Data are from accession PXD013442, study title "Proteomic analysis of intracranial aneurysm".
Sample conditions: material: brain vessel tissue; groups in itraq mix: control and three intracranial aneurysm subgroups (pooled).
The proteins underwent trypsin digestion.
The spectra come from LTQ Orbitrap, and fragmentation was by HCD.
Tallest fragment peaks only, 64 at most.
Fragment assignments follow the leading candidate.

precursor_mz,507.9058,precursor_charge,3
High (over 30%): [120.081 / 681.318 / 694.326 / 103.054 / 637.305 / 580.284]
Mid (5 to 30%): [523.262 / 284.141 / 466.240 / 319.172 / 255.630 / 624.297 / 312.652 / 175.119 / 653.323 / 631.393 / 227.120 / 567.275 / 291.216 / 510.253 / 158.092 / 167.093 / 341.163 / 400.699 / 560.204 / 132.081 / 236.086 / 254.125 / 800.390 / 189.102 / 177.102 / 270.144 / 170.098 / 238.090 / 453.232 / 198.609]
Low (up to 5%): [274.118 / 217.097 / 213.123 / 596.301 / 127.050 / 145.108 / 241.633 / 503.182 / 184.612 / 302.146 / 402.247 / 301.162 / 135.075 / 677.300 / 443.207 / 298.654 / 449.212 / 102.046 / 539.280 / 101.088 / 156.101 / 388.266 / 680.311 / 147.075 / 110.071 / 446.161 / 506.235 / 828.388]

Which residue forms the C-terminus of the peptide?
Arginine, written R.

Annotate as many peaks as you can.
y1 +R (175.119), y3 +GS (319.172), y4 +F (466.240), y5 +G (523.262), y6 +G (580.284), y7 +G (637.305), y8 +G (694.326), b1^2 +(itraq4)-H(cam) (170.098), b2^2 +G (198.609), b3 +G (453.232), b3^2 (227.120), b4 +G (510.253), b4^2 (255.630), b5 +G (567.275), b5^2 (284.141), b6 +G (624.297), b6^2 (312.652), b7 +G (681.318), b7^2 (341.163), b8 +F (828.388), b9^2 +G (443.207), y1-17 (158.092), y3-18 (301.162), y3-17 (302.146), y4-17 (449.212), y5-17 (506.235), y8-17 (677.300), a5 (539.280), a6 (596.301), a7 (653.323), a8 (800.390), immonium H (110.071), immonium F (120.081), tag ion (145.108)

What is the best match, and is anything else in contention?
(itraq4)-H(cam)GGGGGGFGGGGFGSR [0.85]